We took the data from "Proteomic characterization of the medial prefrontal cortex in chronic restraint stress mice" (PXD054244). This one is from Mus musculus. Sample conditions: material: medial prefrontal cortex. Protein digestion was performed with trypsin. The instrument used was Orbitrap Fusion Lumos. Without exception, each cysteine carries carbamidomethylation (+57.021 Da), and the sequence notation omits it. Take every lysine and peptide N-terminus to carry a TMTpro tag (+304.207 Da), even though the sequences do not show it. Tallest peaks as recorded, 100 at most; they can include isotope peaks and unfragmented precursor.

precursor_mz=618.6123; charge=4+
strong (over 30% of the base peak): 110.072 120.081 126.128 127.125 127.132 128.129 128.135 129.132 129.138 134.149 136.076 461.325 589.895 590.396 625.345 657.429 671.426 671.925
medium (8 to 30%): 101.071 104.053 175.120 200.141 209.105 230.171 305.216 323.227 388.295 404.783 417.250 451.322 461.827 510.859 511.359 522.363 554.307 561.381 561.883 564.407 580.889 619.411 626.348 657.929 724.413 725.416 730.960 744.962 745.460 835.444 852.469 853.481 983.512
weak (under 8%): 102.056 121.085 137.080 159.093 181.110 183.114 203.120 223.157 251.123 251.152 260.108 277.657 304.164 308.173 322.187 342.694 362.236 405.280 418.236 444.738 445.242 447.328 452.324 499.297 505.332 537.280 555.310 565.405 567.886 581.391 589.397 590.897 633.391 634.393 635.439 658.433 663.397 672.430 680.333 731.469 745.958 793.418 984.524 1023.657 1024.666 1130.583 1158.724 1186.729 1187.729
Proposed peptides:
1) KALVTGYFMQVAHLER, 0.99
Precursor error: +7.5 ppm; Share of listed intensity explained: 82%; Cleavages seen: 14 of 15; From protein: ATP-dependent RNA helicase DHX15 (Dhx15, O35286); Location: 691-706; Protein's organism: Mus musculus; Observed mass: 2470.420 Da; Order not fixed by the main ion series: K1-A2
Fragment ions: 175.12: y1 | 304.16: y2 | 417.25: y3 | 554.31: y4 | 277.66: y4^2 | 625.35: y5 | 724.41: y6 | 852.47: y7 | 983.51: y8 | 1130.58: y9 | 404.78: b2^2 | 461.33: b3^2 | 510.86: b4^2 | 561.38: b5^2 | 589.90: b6^2 | 671.43: b7^2 | 744.96: b8^2 | 537.28: y4-NH3 | 835.44: y7-NH3 | 580.89: b6-H2O^2 | 181.11: int. AH-CO | 209.11: int. AH | 223.16: int. HL-CO | 251.15: int. HL | 260.11: int. MQ | 308.17: int. VAH | 322.19: int. AHL | 101.07: Imm-Q | 102.06: Imm-E | 104.05: Imm-M | 110.07: Imm-H | 120.08: Imm-F | 136.08: Imm-Y | 305.22: cleaved tag | 126.13: reporter | 127.13: reporter | 127.13: reporter | 128.13: reporter | 128.14: reporter | 129.13: reporter | 129.14: reporter | 134.15: reporter | 121.09: Imm-F M+1 | 137.08: Imm-Y M+1 | 405.28: b2^2 M+1 | 461.83: b3^2 M+1 | 511.36: b4^2 M+1 | 555.31: y4 M+1 | 561.88: b5^2 M+1 | 581.39: b6-H2O^2 M+1 | 590.40: b6^2 M+1 | 590.90: b6^2 M+2 | 626.35: y5 M+1 | 671.93: b7^2 M+1 | 672.43: b7^2 M+2 | 725.42: y6 M+1 | 745.46: b8^2 M+1 | 745.96: b8^2 M+2 | 984.52: y8 M+1